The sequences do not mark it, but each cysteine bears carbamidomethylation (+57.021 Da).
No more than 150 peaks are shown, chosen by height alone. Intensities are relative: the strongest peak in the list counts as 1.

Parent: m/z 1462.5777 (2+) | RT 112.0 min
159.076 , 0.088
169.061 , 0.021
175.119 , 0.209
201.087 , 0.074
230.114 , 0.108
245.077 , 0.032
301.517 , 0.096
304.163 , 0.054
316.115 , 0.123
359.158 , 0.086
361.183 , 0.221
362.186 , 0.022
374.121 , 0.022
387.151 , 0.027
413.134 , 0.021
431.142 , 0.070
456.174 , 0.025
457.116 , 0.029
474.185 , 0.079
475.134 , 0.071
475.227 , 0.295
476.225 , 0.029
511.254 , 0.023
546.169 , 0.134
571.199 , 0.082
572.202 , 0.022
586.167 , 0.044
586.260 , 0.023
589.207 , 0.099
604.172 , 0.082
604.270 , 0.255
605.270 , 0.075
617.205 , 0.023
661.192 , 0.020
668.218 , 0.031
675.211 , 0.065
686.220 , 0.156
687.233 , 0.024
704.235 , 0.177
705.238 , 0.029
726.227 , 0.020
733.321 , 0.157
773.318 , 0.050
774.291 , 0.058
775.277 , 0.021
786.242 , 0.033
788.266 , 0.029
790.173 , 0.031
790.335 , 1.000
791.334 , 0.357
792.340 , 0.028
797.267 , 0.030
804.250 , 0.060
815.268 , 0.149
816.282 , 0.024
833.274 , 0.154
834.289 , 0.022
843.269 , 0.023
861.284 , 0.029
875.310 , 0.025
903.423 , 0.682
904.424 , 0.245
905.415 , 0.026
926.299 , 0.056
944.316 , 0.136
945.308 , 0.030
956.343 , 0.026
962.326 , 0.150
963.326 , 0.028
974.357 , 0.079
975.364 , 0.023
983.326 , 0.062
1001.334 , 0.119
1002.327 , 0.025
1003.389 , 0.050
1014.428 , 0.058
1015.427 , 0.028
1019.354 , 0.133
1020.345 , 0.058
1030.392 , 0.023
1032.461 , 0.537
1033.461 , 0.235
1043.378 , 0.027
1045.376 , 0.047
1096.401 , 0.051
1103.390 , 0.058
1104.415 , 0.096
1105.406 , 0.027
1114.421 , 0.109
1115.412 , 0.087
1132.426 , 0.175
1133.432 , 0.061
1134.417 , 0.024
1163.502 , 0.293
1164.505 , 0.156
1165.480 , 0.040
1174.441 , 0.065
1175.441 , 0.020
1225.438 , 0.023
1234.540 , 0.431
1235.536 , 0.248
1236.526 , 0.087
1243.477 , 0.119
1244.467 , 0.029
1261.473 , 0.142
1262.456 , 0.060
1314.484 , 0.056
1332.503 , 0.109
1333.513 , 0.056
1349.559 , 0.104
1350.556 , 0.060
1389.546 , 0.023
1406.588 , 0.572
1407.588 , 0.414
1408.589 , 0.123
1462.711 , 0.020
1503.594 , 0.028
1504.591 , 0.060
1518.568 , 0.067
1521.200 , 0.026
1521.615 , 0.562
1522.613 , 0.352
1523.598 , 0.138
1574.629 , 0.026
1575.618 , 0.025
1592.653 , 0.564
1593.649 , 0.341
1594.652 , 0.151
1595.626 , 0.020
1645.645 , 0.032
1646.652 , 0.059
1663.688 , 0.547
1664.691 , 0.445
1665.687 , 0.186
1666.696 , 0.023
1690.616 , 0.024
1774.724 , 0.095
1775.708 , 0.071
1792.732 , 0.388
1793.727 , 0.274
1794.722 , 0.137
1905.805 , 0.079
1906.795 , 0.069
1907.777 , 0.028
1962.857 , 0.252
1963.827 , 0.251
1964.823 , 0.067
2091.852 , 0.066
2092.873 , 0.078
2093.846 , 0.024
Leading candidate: SAAEDDDEEGLEAADGDAMELGEENGER - 99%
PTMs: none | Calculated mass: 2923.1421 Da | Mass error: -0.4 ppm | Bonds covered: 26 of 27 | Protein match: Heterogeneous nuclear ribonucleoprotein U (HNRNPU, A0A8V0XYP5)
Annotation: 159.076 -> b2, 175.119 -> y1, 201.087 -> internal AE, 230.114 -> b3, 245.077 -> internal ED, 304.163 -> y2, 316.115 -> internal AED, 359.158 -> b4, 361.183 -> y3, 362.186 -> y3 M+1, 374.121 -> internal DEE, 387.151 -> internal AAED, 431.142 -> internal AEDD, 456.174 -> b5-H2O, 474.185 -> b5, 475.134 -> internal EDDD, 475.227 -> y4, 571.199 -> b6-H2O, 572.202 -> b6-H2O M+1, 586.260 -> y5-H2O, 589.207 -> b6, 604.270 -> y5, 605.270 -> y5 M+1, 686.220 -> b7-H2O, 704.235 -> b7, 705.238 -> b7 M+1, 733.321 -> y6, 773.318 -> y7-NH3, 790.335 -> y7, 791.334 -> y7 M+1, 792.340 -> y7 M+2, 815.268 -> b8-H2O, 833.274 -> b8, 903.423 -> y8, 904.424 -> y8 M+1, 944.316 -> b9-H2O, 962.326 -> b9, 963.326 -> b9 M+1, 1001.334 -> b10-H2O, 1019.354 -> b10, 1032.461 -> y9, 1033.461 -> y9 M+1, 1114.421 -> b11-H2O, 1132.426 -> b11, 1133.432 -> b11 M+1, 1163.502 -> y10, 1164.505 -> y10 M+1, 1234.540 -> y11, 1235.536 -> y11 M+1, 1243.477 -> b12-H2O, 1261.473 -> b12, 1314.484 -> b13-H2O, 1332.503 -> b13, 1333.513 -> b13 M+1, 1349.559 -> y12, 1350.556 -> y12 M+1, 1389.546 -> y13-NH3, 1406.588 -> y13, 1407.588 -> y13 M+1, 1408.589 -> y13 M+2, 1503.594 -> y14-H2O, 1504.591 -> y14-NH3, 1518.568 -> b15, 1521.615 -> y14, 1522.613 -> y14 M+1, 1574.629 -> y15-H2O, 1592.653 -> y15, 1593.649 -> y15 M+1, 1594.652 -> y15 M+2, 1646.652 -> y16-NH3, 1663.688 -> y16, 1664.691 -> y16 M+1, 1665.687 -> y16 M+2, 1666.696 -> y16 M+3, 1690.616 -> b17, 1774.724 -> y17-H2O, 1792.732 -> y17, 1793.727 -> y17 M+1, 1794.722 -> y17 M+2, 1905.805 -> y18, 1906.795 -> y18 M+1, 1962.857 -> y19, 2091.852 -> y20, 2092.873 -> y20 M+1

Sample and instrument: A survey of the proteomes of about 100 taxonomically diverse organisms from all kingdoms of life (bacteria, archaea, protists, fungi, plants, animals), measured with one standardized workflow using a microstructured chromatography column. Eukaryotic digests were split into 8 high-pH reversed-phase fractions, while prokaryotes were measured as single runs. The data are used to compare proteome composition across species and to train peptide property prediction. Sample conditions: organism: Gallus gallus; fraction: high-pH fraction 7. The proteins had been digested by trypsin. Instrument: Q Exactive, HCD.